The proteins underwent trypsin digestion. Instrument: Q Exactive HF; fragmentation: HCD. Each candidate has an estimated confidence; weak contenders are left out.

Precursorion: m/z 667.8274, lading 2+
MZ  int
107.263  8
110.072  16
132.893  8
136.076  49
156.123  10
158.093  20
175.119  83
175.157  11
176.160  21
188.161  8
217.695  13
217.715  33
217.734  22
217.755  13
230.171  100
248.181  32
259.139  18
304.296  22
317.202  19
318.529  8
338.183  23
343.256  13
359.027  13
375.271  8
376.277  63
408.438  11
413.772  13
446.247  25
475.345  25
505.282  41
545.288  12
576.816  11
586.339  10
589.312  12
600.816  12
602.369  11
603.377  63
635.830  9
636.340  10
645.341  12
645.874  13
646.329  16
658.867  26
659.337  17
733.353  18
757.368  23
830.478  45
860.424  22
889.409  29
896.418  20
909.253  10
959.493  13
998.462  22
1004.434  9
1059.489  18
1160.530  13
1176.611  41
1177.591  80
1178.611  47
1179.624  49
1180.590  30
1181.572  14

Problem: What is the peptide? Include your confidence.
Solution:
- [+229.1629]-TDEASYYTR (99%)

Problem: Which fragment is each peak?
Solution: 230.171 [tag ion] | 175.119 [y1+] | 136.076 [imm(Y)] | 889.409 [y7+] | 446.247 [b2+] | 896.418 [b6+] | 158.093 [y1-NH3+] | 1059.489 [b7+] | 733.353 [b5+] | 259.139 [y2-NH3+] | 646.329 [b4+] | 1160.530 [b8+] | 1004.434 [y8+]
Looks chimeric with: [+229.1629]-SSTPEEVK[+229.1629], charge 2, m/z 667.88; its peaks: 376.277 [y1+] | 475.345 [y2+] | 505.282 [b3+] | 830.478 [y5+] | 860.424 [b6+] | 959.493 [b7+]